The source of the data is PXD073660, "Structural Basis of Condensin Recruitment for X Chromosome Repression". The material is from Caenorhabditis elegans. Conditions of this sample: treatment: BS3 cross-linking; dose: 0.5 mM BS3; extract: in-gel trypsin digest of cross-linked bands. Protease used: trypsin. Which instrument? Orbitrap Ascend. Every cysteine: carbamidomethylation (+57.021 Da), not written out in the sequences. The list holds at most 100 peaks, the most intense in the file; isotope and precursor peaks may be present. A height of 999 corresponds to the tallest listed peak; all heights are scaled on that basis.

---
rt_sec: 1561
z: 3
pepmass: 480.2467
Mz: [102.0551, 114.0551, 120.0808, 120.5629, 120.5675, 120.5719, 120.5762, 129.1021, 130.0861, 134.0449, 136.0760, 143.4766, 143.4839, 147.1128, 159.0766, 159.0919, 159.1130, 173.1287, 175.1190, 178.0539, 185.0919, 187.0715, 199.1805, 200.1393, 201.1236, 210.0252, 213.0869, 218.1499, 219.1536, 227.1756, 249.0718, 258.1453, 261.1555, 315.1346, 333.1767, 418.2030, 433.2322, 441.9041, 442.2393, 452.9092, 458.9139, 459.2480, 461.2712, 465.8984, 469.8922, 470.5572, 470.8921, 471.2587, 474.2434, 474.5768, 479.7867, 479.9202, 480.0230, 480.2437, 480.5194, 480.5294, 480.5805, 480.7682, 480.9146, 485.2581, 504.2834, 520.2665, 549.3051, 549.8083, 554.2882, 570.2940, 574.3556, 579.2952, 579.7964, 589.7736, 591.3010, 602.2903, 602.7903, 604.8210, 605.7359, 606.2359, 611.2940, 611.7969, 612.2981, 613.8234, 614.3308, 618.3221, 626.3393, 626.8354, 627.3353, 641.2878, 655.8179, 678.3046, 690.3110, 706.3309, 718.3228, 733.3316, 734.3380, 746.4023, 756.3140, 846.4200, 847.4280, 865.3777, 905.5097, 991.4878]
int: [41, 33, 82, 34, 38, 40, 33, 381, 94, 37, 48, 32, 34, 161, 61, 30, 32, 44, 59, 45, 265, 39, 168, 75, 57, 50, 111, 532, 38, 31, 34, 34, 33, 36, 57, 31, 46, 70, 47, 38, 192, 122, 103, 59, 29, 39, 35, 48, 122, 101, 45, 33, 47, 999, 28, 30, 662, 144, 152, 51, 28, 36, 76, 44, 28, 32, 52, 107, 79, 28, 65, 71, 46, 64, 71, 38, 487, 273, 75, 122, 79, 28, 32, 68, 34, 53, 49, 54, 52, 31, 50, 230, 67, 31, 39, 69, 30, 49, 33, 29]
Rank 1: [Delta:H(2)C(2)]-DAEKTM[Oxidation]FLKDAK
Reliability: 0.80
Next best: anything else (0.20)
Measured neutral mass: 1437.718 Da
Fragment assignments:
mz,ion
147.1128,y1 +K
218.1499,y2 +A
333.1767,y3 +D
461.2712,y4 +K
574.3556,y5 +L
485.2581,y8^2 +TM[Oxidation]F
549.3051,y9^2 +K
613.8234,y10^2 +E
433.2322,y11^3 +A
213.0869,b2 +[Delta:H(2)C(2)]-DA
865.3777,b7
611.2940,b10^2 +LKD
129.1021,y1-H2O
130.0861,y1-NH3
200.1393,y2-H2O
201.1236,y2-NH3
905.5097,y8-CH4SO
604.8210,y10-H2O^2
602.2903,b10-H2O^2
114.0551,a1
185.0919,a2
458.9139,precursor-CH4SO^3
474.2434,precursor-H2O^3
480.2437,precursor^3
159.0766,int(DA-CO)
187.0715,int(DA)
258.1453,int(EK)
504.2834,int(FLKD)
102.0551,immonium E
120.0808,immonium F
219.1536,y2+i
459.2480,precursor-CH4SO^3+i
474.5768,precursor-H2O^3+i
480.5805,precursor^3+i
480.9146,precursor^3+2i
549.8083,y9^2+i
602.7903,b10-H2O^2+i
611.7969,b10^2+i
612.2981,b10^2+2i
614.3308,y10^2+i